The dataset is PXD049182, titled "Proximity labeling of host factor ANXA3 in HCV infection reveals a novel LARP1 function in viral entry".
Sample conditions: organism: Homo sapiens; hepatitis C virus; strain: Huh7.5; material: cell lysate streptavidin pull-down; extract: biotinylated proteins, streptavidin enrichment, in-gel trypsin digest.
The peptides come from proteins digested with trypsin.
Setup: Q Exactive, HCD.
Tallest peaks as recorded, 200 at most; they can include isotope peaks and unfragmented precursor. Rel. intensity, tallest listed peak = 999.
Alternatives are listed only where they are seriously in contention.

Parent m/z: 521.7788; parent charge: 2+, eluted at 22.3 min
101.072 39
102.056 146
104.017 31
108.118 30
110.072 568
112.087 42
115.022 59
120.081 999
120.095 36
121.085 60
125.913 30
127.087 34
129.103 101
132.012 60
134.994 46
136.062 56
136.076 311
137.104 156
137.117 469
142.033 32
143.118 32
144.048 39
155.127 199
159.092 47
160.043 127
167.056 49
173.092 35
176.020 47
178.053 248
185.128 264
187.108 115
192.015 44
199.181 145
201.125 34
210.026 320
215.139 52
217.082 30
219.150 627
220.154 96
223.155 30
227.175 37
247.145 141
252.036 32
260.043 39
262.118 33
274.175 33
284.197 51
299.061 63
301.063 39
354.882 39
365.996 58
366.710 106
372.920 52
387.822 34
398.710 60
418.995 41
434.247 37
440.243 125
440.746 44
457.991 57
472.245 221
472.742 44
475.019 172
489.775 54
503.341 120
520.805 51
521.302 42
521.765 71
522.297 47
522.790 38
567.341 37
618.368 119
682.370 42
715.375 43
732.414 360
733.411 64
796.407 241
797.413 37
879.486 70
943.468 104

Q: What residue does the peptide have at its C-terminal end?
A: It is arginine (R).

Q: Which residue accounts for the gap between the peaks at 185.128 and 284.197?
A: The separation is 99.069, consistent with valine (V) at residue mass 99.068.

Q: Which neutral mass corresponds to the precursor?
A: That works out to 1041.543 Da: (m/z − 1.00728) × 2.

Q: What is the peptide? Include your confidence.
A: VFNDM[+15.9949]K[+8.0142]VR[+10.0083] [confident]

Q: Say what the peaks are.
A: 120.081: F immonium, 121.085: F immonium isotope, 185.128: y1, 219.150: a2, 220.154: a2 isotope, 247.145: b2, 284.197: y2, 366.710: y6-CH4SO++, 398.710: y6++, 440.243: y7-CH4SO++, 440.746: y7-CH4SO++ isotope, 472.245: y7++, 472.742: y7++ isotope, 503.341: y4-CH4SO, 567.341: y4, 618.368: y5-CH4SO, 682.370: y5, 732.414: y6-CH4SO, 733.411: y6-CH4SO isotope, 796.407: y6, 797.413: y6 isotope, 879.486: y7-CH4SO

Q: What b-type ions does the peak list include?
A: b2.

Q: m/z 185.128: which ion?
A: That's y1 at m/z 185.128, in other words the last residue (R), charge 1+.